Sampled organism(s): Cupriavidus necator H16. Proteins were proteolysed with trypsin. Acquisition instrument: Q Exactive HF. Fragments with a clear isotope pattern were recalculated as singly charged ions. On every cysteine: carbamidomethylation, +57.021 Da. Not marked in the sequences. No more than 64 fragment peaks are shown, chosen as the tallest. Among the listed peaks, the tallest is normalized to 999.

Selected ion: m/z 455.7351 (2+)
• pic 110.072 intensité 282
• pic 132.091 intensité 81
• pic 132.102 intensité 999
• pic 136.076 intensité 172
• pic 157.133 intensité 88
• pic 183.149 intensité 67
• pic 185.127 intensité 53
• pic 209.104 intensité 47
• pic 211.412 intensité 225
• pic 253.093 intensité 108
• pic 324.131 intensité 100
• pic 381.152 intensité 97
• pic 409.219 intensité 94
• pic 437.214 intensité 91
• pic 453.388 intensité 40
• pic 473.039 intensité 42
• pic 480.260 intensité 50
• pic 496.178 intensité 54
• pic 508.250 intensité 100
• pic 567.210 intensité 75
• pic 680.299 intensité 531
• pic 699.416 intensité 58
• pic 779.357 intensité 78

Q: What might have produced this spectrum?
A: LADHAGDVL (0.99)

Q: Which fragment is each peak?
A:
132.102 → y1
185.127 → b2
437.214 → b4
508.250 → b5
680.299 → b7
779.357 → b8
157.133 → a2
409.219 → a4
209.104 → internal-HA
253.093 → internal-DH
324.131 → internal-ADH
381.152 → internal-DHAG
110.072 → H immonium

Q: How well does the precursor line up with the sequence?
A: Against the calculated m/z of 455.7351, the error is +0.1 ppm.

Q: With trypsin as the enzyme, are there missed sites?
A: None were missed.

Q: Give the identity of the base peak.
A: At m/z 132.102: y1, corresponding to the last residue (L), charge 1+.